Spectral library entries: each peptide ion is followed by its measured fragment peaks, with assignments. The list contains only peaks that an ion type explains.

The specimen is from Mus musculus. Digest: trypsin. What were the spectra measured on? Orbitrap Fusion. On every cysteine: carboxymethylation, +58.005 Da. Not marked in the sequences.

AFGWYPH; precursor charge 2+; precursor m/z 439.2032
110.0711(7) [H immonium]
120.0808(87) [F immonium]
136.0760(5) [Y immonium]
156.0769(39) [y1]
159.0918(6) [W immonium]
191.1182(81) [a2]
205.0974(3) [internal-FG]
216.1137(4) [internal-GW-CO]
219.1131(12) [b2]
235.1193(38) [y2-H2O]
244.1084(12) [internal-GW]
253.1300(100) [y2]
276.1349(3) [b3]
416.1943(12) [y3]
602.2693(3) [y4]
659.2956(22) [y5]
Match confidence: 95%

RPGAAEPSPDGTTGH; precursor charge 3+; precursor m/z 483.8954
156.0764(27) [y1]
185.0901(14) [internal-PS]
213.0983(14) [y2]
342.6513(61) [y7²⁺]
453.2555(30) [b5]
472.2158(33) [y5]
554.3070(19) [a6]
582.2993(100) [b6]
587.2415(28) [y6]
684.2968(69) [y7]
766.3845(41) [b8]
Match confidence: 99%